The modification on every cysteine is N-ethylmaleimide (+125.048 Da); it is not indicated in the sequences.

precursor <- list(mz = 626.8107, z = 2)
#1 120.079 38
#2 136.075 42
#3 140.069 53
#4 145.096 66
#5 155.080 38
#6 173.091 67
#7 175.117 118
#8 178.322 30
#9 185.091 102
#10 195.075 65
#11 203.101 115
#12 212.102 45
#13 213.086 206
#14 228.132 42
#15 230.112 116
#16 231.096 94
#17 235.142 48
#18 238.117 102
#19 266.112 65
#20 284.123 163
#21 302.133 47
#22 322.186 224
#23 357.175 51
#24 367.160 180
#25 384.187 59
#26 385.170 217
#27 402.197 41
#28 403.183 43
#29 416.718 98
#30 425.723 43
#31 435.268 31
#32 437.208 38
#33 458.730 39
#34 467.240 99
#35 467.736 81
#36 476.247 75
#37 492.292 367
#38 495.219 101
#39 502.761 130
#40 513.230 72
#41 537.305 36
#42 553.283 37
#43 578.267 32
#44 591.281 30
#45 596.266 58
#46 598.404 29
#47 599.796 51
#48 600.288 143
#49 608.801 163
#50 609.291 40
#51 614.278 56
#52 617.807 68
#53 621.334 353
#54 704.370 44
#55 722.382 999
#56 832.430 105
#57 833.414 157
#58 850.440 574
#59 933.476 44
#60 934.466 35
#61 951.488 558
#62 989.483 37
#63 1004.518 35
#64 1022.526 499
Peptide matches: {"ETATQTEGIFR": 0.99}
PTMs: none
Theoretical neutral mass: 1251.6095 Da
Precursor mass error: -2.1 ppm
Cleavages seen: 9 of 10
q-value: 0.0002
Order not fixed by the main ion series: E1-T2
What each peak is: immonium F (120.08); int TA-28 (145.10); int TA-18 (155.08); int TA (173.09); y1 (175.12); a2 (203.10); int TQ-18 (212.10); b2-18 (213.09); int TQ (230.11); b2 (231.10); b3-18 (284.12); b3 (302.13); y2 (322.19); b4-18 (385.17); int TATQ (402.20); b4 (403.18); y7-18^2 (416.72); y7^2 (425.72); y3 (435.27); y8-18^2 (467.24); y8-17^2 (467.74); y8^2 (476.25); y4 (492.29); y9-18^2 (502.76); b5-18 (513.23); y10-18^2 (553.28); b6-18 (614.28); precursor-18^2 (617.81); y5 (621.33); y6-18 (704.37); y6 (722.38); y7-18 (832.43); y7-17 (833.41); y7 (850.44); y8-18 (933.48); y8-17 (934.47); y8 (951.49); y9-18 (1004.52); y9 (1022.53)

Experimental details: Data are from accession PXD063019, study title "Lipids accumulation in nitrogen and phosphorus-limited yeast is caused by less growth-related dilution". Organisms in this study: Yarrowia lipolytica and Rhodotorula toruloides. Experimental condition: strain: IFO0880; material: cells; method: label-free data-dependent acquisition, Orbitrap Fusion Lumos. Digestion was done with trypsin. Which fragmentation method? HCD.